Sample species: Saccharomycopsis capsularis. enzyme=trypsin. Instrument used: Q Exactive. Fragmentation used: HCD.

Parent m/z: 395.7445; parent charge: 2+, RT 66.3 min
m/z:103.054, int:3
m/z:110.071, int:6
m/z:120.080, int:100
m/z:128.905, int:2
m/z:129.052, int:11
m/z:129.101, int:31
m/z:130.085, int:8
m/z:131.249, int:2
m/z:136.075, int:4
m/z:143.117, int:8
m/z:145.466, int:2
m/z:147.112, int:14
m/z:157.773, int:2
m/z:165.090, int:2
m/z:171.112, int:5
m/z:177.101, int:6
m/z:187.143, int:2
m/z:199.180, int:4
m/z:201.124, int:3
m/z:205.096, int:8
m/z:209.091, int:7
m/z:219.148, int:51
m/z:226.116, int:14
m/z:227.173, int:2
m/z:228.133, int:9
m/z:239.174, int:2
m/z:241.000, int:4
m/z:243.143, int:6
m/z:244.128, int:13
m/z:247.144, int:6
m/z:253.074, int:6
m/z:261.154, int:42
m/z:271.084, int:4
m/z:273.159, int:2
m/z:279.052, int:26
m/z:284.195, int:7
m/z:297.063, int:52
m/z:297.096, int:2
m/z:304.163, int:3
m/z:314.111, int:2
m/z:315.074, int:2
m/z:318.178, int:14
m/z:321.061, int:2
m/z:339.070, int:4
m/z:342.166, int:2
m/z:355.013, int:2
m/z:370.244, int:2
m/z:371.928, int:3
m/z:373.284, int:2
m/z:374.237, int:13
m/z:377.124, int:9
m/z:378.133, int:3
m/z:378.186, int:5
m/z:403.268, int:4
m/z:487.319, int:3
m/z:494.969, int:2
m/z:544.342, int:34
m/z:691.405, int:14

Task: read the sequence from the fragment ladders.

For the precursor at m/z 395.7445 in charge state 2+, the neutral mass is 789.474 Da.

y ions read from the C-terminal end; the starting point is water plus a proton (19.018):
y1 147.112: +128.094 = K
y2 261.154: +114.042 = N
y3 374.237: +113.083 = L/I
y4 487.319: +113.082 = L/I
y5 544.342: +57.023 = G
y6 691.405: +147.063 = F
Whole peptide (MH+) minus the last y ion: 99.08 = V

Take a proton (1.007) as the start and read the b series from the N-terminus:
b2 247.144: +246.137 = a mass that would fit F + V
b3 304.163: +57.019 = G

The matched peptide reads VFGILNK and has a calculated mass of 789.475 Da. The masses do not tell L from I, so that choice is not read from the ladders.

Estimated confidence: 99%
Ion assignments:
  120.080 Imm-F
  129.101 y1-H2O
  130.085 y1-NH3
  143.117 GI-CO internal
  147.112 y1
  171.112 GI internal
  177.101 FG-CO internal
  199.180 IL-CO internal
  205.096 FG internal
  219.148 a2
  227.173 IL internal
  228.133 LN internal
  243.143 y2-H2O
  244.128 y2-NH3
  247.144 b2
  261.154 y2
  284.195 GIL internal
  304.163 b3
  318.178 FGI internal
  374.237 y3
  487.319 y4
  544.342 y5
  691.405 y6